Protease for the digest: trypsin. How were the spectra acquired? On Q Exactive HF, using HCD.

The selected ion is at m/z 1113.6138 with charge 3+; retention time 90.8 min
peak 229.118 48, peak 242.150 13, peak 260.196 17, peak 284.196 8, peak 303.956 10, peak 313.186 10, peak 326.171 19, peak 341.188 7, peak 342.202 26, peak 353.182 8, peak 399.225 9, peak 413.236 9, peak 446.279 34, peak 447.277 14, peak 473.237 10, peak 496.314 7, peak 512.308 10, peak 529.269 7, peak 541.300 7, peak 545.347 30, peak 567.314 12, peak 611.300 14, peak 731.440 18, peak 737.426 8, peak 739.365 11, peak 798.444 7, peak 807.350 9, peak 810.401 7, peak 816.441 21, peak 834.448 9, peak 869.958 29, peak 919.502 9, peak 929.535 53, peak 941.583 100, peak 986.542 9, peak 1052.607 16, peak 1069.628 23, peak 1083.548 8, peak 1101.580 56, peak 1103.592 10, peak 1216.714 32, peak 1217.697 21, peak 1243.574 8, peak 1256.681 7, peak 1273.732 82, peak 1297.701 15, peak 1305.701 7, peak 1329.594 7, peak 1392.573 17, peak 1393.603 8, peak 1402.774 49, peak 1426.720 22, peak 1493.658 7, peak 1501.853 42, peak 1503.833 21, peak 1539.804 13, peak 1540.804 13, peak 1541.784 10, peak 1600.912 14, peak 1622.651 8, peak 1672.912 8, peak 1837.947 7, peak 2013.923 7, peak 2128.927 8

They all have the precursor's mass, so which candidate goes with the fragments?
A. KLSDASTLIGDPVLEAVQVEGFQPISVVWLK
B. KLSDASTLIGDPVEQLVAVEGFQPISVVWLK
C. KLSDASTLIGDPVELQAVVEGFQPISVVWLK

Best fit: C

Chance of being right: 0.99
Labelled peaks: y2+ 260.196, y3+ 446.279, y4+ 545.347, y6+ 731.440, y8+ 941.583, y9+ 1069.628, y10+ 1216.714, y11+ 1273.732, y12+ 1402.774, y13+ 1501.853, y14+ 1600.912, b8+ 816.441, b9+ 929.535, b10+ 986.542, b11+ 1101.580, b13+ 1297.701, b14+ 1426.720, b15+ 1539.804, b16++ 834.448, b17++ 869.958, b18++ 919.502, y9-NH3+ 1052.607, y11-NH3+ 1256.681, y29-NH3++ 1540.804, b8-H2O+ 798.444, b11-H2O+ 1083.548, internal VE 229.118, internal LQ 242.150, internal LIG 284.196, internal LQA 313.186, internal PVE 326.171, internal VEL 342.202, internal LIGD 399.225, internal PISVV 496.314, internal PVELQ 567.314